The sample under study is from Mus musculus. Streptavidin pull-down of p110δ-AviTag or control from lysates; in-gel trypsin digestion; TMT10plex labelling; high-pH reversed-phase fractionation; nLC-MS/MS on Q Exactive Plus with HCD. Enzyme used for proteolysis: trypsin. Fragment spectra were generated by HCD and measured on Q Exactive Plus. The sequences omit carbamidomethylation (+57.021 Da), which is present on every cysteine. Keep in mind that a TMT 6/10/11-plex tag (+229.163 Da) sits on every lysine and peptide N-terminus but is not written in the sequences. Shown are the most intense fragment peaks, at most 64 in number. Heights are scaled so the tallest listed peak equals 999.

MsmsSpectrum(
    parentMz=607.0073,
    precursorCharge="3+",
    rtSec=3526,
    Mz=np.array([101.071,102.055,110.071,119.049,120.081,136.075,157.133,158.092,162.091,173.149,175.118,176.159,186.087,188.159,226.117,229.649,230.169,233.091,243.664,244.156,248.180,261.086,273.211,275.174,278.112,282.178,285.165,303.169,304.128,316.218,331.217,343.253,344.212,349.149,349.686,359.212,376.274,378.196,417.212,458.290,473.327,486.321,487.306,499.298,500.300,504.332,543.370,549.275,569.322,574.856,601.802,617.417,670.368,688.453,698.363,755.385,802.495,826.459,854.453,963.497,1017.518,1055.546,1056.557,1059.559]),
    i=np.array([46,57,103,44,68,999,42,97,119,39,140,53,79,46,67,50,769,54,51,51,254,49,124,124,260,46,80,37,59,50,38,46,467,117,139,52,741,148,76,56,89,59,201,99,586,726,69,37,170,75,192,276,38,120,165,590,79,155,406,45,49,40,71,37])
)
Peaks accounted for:
m/z 101.071: imm Q
m/z 102.055: imm E
m/z 136.075: imm Y
m/z 158.092: internal-NA-CO
m/z 186.087: internal-NA
m/z 226.117: internal-PQ
m/z 230.169: whole tag
m/z 244.156: y2-NH3++
m/z 278.112: internal-YN
m/z 316.218: a1+
m/z 344.212: b1+
m/z 349.149: internal-YNA
m/z 376.274: y1+
m/z 486.321: y2-H2O+
m/z 487.306: y2-NH3+
m/z 504.332: y2+
m/z 569.322: b3+
m/z 617.417: y3+
m/z 670.368: a4+
m/z 688.453: y4+
m/z 698.363: b4+
m/z 755.385: b5+
m/z 802.495: y5+
m/z 826.459: a6+
m/z 854.453: b6+
m/z 1017.518: b7+
Sequence: NPQEGVYNALQK
Certainty: 99%
PTMs: only the fixed ones
Formula: C75[13C]8H133N19[15N]2O24
Calculated monoisotopic mass: 1818.0041 Da
Error: -2.2 ppm
Intensity explained: 66%
Bonds covered: 10 of 11
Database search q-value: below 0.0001
Protein: T-cell surface glycoprotein CD3 zeta chain (Cd247, P24161)
Residues: 105-116
Observed mass: 1818.000 Da
Residues whose order the peaks leave open: P2-Q3